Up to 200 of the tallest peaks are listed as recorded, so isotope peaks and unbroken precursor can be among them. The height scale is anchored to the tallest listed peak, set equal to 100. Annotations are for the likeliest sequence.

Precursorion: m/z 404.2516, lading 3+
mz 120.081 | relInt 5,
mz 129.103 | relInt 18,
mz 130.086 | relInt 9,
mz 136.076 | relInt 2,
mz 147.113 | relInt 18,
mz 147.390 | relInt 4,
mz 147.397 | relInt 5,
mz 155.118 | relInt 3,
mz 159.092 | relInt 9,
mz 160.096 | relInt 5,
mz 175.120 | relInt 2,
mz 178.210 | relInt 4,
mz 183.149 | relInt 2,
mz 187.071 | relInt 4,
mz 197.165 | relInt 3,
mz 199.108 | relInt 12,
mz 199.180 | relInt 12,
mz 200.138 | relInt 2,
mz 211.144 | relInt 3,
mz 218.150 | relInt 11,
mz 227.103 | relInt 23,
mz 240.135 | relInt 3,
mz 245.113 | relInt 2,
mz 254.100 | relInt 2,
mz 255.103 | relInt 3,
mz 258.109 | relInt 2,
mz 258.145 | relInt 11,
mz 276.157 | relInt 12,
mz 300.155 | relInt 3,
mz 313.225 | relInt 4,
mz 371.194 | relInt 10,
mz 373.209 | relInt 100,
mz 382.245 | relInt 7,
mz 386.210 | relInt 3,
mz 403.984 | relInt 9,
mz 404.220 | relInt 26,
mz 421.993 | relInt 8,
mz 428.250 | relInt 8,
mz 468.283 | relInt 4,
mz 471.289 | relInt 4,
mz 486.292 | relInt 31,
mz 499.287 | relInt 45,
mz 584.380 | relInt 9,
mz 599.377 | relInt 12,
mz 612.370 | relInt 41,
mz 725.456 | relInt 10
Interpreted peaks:
- 147.11: y1
- 276.16: y2
- 373.21: y3
- 486.29: y4
- 599.38: y5
- 313.23: b3
- 428.25: b4
- 499.29: b5
- 612.37: b6
- 725.46: b7
- 129.10: y1-18
- 130.09: y1-17
- 258.15: y2-18
- 468.28: y4-18
- 584.38: a6
- 183.15: int. LP-28
- 187.07: int. AD
- 199.11: int. PE-28
- 211.14: int. LP
- 227.10: int. PE
- 258.11: int. ADA
- 300.16: int. LAD
- 371.19: int. LADA
Proposed sequence: KLADALILPEK (confidence 0.99)
Molecular formula: C56H99N13O16
Theoretical neutral mass: 1209.7333 Da
Mass error: -0.3 ppm
Bonds covered: 8 of 10
Observed mass: 1209.733 Da
Order not fixed by the main ion series: K1-A3

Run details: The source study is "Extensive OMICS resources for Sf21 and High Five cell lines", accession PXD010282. Species in the dataset: Spodoptera frugiperda and Trichoplusia ni. Recorded for this sample: strain: High Five; material: cells; extract: tryptic peptides, high pH reversed-phase prefractionated; method: MaxQuant Andromeda peak list, HCD FTMS. Protein digestion was performed with trypsin. Note that fragments of known charge are reported as if singly charged.